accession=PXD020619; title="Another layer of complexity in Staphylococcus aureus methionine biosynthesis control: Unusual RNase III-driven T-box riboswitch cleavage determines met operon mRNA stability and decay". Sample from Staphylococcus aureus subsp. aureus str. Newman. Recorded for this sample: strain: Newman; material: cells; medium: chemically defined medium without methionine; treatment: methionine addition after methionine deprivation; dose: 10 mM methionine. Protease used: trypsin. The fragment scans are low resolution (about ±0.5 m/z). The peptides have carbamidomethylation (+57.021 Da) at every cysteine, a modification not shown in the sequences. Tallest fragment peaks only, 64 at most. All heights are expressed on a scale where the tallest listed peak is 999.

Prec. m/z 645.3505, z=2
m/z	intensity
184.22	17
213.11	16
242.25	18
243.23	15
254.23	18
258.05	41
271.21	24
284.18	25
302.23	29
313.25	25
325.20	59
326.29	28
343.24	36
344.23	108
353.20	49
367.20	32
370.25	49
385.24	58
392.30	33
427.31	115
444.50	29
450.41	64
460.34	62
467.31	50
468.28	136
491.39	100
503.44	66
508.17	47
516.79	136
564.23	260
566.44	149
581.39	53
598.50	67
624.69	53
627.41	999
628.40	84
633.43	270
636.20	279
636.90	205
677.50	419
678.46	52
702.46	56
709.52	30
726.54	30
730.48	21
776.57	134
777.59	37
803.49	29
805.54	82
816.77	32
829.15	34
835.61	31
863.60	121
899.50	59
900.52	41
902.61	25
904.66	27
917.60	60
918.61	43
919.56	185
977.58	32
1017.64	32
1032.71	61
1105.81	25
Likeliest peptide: SAVINQLHNQR[+10.0083], very high
Precursor mass error: -0.9 ppm; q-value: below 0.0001; Organism: Staphylococcus aureus; Observed mass: 1288.686 Da; Order not fixed by the main ion series: S1-A2
Fragment matches: 313.25 = y2, 343.24 = a4, 427.31 = y3, 460.34 = y7^2, 467.31 = b5-H2O, 468.28 = b5-NH3, 516.79 = y8^2, 564.23 = y4, 566.44 = y9^2, 636.20 = precursor-H2O^2, 677.50 = y5, 678.46 = y5 iso1, 709.52 = b7-NH3, 726.54 = b7, 805.54 = y6, 835.61 = a8, 863.60 = b8, 902.61 = y7-NH3, 919.56 = y7, 977.58 = b9, 1032.71 = y8, 1105.81 = b10